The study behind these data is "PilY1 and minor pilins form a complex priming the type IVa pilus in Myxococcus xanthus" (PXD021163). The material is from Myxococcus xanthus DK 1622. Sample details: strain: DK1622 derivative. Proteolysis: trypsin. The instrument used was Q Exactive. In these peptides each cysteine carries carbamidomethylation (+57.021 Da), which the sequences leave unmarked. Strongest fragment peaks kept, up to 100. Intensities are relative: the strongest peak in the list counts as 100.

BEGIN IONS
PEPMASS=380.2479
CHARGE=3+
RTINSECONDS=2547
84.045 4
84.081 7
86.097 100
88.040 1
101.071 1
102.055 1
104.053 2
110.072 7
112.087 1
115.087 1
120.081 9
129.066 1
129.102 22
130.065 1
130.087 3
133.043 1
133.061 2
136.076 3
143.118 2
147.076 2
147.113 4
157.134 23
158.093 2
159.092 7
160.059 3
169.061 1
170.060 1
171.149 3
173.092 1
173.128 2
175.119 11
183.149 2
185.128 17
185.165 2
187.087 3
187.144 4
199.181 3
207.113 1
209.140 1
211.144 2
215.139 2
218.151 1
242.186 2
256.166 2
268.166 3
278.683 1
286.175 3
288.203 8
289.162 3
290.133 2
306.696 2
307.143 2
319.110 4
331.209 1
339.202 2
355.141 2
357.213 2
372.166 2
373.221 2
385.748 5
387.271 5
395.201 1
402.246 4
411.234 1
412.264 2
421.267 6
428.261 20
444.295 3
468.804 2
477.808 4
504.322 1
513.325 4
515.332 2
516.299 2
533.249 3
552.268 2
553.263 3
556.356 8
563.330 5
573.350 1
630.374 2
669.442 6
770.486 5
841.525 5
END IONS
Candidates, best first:
  IALATLKPGVR (99%)
Modifications: none
Calculated monoisotopic mass: 1137.7234 Da
Share of listed intensity explained: 61%
Cleavages seen: 9 of 10
Taxon: Myxococcus xanthus
Observed mass: 1137.722 Da
Order not shown by the fragments: G9-V10
Identified fragments:
| m/z | ion |
|---|---|
| 175.12 | y1 |
| 331.21 | y3 |
| 428.26 | y4 |
| 556.36 | y5 |
| 278.68 | y5^2 |
| 669.44 | y6 |
| 770.49 | y7 |
| 385.75 | y7^2 |
| 841.53 | y8 |
| 421.27 | y8^2 |
| 477.81 | y9^2 |
| 513.33 | y10^2 |
| 185.13 | b2 |
| 158.09 | y1-NH3 |
| 411.23 | y4-NH3 |
| 412.26 | y8-H2O^2 |
| 468.80 | y9-H2O^2 |
| 504.32 | y10-H2O^2 |
| 157.13 | a2 |
| 173.09 | internal AT |
| 187.14 | internal TL-CO |
| 215.14 | internal TL |
| 242.19 | internal LK |
| 256.17 | internal ALA |
| 268.17 | internal LAT-H2O |
| 286.18 | internal LAT |
| 357.21 | internal ALAT |
| 84.08 | K-NH3 immonium |
| 86.10 | L/I immonium |
| 112.09 | R-NH3 immonium |